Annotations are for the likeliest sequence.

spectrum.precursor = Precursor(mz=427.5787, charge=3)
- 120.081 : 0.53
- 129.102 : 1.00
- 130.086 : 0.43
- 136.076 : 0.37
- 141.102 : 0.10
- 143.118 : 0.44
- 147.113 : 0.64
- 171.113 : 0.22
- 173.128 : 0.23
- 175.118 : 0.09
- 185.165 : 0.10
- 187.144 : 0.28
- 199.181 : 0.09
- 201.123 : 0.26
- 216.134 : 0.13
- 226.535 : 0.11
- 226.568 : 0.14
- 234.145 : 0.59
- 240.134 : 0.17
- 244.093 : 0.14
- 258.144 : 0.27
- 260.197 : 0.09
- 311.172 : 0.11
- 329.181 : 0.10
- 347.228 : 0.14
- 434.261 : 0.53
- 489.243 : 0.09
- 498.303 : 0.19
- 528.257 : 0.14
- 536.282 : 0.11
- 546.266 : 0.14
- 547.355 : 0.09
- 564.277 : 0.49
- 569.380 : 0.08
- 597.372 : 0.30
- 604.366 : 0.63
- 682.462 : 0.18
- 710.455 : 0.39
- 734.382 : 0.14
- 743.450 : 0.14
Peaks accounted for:
mz,ion
147.113,y1 +K
234.145,y2 +S
347.228,y3 +I
434.261,y4 +S
604.366,y6 +GL
564.277,b6
734.382,b8 +LG
129.102,y1-H2O
130.086,y1-NH3
216.134,y2-H2O
489.243,b5-H2O
546.266,b6-H2O
536.282,a6
143.118,int(GL-CO)
171.113,int(GL)
173.128,int(LS-CO)
201.123,int(LS)
240.134,int(GLS-H2O)
258.144,int(GLS)
329.181,int(GTGL)
136.076,Imm-Y
Candidates, best first:
1. KYGGTGLGLSISK - near certain, 99%
Formula: C57H97N15O18 | Error: +0.5 ppm | Bond coverage: 7 of 12 | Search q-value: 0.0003 | Protein match: histidine kinase (Ferpe_1664, H9UDX9) | Neutral mass: 1279.714 Da

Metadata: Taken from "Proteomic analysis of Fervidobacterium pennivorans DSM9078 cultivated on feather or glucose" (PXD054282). The sample was taken from Fervidobacterium pennivorans DSM 9078. Digested with trypsin. Instrument of acquisition: Orbitrap Exploris 480.